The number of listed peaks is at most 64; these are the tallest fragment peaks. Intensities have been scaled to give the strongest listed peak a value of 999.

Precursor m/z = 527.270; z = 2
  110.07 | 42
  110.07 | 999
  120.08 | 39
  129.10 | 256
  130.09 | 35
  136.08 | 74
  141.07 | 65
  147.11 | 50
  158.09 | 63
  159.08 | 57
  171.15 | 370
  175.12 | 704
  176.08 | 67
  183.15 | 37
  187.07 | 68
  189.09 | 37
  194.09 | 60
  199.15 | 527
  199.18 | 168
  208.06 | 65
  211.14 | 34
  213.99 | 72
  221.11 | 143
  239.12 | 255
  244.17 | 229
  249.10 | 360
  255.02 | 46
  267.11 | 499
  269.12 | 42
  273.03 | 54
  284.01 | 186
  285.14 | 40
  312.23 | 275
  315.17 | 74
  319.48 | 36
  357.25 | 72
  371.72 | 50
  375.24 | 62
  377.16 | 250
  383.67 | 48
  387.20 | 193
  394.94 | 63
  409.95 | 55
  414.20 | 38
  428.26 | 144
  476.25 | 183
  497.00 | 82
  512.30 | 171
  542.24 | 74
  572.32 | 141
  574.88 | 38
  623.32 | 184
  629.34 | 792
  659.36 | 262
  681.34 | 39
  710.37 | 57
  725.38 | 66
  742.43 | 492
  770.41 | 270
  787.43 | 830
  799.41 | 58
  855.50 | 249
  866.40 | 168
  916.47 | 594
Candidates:
1) HEQFHSLR, probability 99%
Share of listed intensity explained: 44% | Protein match: Huntingtin-interacting protein 1-related protein (HIP1R, O75146) | Location: 254-261 | Species: Homo sapiens | Stretches of unproven order: none
Interpreted peaks: 175.12 is y1, 375.24 is y3, 512.30 is y4, 659.36 is y5, 787.43 is y6, 916.47 is y7, 267.11 is b2, 542.24 is b4, 383.67 is b6^2+, 158.09 is y1-17, 249.10 is b2-18, 377.16 is b3-18, 239.12 is a2, 285.14 is int(FH), 110.07 is imm(H), 120.08 is imm(F)

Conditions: The sample material stems from Homo sapiens. Precursors were fragmented using HCD.